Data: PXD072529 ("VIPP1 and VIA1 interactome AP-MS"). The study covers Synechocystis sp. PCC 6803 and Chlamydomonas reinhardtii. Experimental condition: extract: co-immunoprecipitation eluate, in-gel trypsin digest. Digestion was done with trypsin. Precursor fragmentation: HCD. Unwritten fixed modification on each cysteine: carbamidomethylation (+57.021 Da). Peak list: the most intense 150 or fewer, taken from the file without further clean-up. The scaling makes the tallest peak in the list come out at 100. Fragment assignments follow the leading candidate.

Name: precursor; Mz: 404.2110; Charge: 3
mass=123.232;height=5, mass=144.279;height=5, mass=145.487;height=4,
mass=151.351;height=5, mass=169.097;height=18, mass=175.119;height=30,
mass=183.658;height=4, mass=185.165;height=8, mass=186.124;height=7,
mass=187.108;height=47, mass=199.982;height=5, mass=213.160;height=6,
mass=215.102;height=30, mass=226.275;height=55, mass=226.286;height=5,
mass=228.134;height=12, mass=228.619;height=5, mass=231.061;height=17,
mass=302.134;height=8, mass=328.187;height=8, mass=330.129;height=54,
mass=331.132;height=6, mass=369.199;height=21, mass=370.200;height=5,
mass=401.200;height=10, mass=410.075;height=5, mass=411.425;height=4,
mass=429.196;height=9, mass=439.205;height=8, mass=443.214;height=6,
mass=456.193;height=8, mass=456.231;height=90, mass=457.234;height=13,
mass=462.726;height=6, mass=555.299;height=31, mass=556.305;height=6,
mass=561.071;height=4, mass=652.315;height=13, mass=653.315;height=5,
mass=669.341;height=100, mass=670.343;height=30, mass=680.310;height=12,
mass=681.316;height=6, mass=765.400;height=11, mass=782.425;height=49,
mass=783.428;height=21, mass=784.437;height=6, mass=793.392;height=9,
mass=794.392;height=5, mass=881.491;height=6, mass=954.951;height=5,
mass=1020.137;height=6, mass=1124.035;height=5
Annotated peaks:
y1 +R: 175.119
y3 +GH: 369.199
y4 +S: 456.231
y4++: 228.619
y5 +V: 555.299
y6 +N: 669.341
y7 +I: 782.425
y8 +V: 881.491
b2 +VD: 215.102
b3 +D: 330.129
b4 +V: 429.196
y4-NH3: 439.205
y6-NH3: 652.315
y7-NH3: 765.400
a2: 187.108
a3: 302.134
a4: 401.200
int(VI-CO): 185.165
int(VI): 213.160
int(IN): 228.134
int(DD): 231.061
int(DVI): 328.187
int(DDVI): 443.214
b3 iso1: 331.132
y3 iso1: 370.200
y4 iso1: 457.234
y5 iso1: 556.305
y6-NH3 iso1: 653.315
y6 iso1: 670.343
y7 iso1: 783.428
y7 iso2: 784.437
Best match: VDDVINVSGHR, favoured; or VDDVLNVSGHR, outside chance
Leucine and isoleucine cannot be told apart here.
Precursor neutral mass: 1209.611 Da